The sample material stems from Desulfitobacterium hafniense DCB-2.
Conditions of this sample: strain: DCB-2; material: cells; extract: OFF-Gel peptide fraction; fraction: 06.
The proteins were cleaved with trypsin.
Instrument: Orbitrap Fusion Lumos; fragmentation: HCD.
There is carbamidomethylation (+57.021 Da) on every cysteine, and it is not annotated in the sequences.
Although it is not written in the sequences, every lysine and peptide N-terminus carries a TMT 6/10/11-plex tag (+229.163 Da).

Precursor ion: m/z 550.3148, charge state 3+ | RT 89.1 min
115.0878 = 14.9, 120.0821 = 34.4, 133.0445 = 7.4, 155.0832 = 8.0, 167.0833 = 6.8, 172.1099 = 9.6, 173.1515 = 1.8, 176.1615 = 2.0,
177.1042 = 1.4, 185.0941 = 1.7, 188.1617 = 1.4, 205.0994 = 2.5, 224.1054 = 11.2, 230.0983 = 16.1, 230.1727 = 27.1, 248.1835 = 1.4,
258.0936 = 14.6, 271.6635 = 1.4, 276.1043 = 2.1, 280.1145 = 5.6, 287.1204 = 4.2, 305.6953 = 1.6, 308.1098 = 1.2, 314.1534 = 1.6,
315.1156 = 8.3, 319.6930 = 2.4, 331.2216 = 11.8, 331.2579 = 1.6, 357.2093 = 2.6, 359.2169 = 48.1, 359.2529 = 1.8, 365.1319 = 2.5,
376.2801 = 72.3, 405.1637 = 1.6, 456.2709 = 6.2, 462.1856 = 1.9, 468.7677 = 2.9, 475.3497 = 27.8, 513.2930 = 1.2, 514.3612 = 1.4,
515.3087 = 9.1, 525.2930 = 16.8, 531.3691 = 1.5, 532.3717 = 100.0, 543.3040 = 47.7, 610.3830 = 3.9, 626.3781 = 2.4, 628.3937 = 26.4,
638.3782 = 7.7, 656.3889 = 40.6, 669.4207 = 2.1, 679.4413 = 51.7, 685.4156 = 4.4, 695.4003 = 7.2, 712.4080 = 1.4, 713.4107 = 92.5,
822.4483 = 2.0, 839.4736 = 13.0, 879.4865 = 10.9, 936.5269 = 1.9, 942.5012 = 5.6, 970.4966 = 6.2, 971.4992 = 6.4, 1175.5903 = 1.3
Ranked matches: {"EPSLGPCFGVK": "high, 99%"}
Modified residues: only the fixed ones; Chemical formula: C69[13C]8H123N15[15N]2O20S; Calculated mass: 1647.9060 Da; Precursor error: +10.0 ppm; Explained intensity: 90%; Bond coverage: 10 of 10; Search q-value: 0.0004; Observed mass: 1647.923 Da
Identified fragments:
532.37,y3
713.41,b5
376.28,y1
679.44,y4
359.22,b1
543.30,b3
656.39,b4
120.08,immonium F
475.35,y2
230.17,tag ion
628.39,a4
525.29,b3-18
230.10,int PC-28
258.09,int PC
839.47,y5
331.22,a1
515.31,a3
315.12,int GPC
155.08,int GP
638.38,b4-18
133.04,immonium C(cam)
695.40,b5-18
167.08,int PS-18
971.50,b7 isotope
456.27,b2
970.50,b7
942.50,a7
280.11,int CF-28
685.42,a5
468.77,y6^2+
365.13,int CFG
205.10,int FG
822.45,y5-17
936.53,y6
462.19,int GPCF
359.25,y1-17
185.09,int PS
405.16,int PCF
514.36,y3-18
177.10,int FG-28
308.11,int CF